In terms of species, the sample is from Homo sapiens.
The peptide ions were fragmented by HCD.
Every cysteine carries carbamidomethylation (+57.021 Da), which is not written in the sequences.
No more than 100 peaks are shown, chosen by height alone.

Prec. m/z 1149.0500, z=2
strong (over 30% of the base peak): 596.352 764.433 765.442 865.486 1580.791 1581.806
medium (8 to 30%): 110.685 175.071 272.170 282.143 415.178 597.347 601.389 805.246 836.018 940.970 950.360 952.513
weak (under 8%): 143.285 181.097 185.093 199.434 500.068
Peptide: DSSQPTTPSQSSAASTPAPNLPR [fairly high]
Molecular formula: C94H153N29O38; Calculated mass: 2296.0931 Da; Mass error: -3.3 ppm; Organism: Homo sapiens; Observed mass: 2296.085 Da
Assigned peaks: 272.170: y2 +PR | 596.352: y5 +PNL | 764.433: y7 +PA | 865.486: y8 +T | 952.513: y9 +S | 1580.791: y16 | 175.071: a2 | 185.093: int PS | 765.442: y7 iso1 | 1581.806: y16 iso1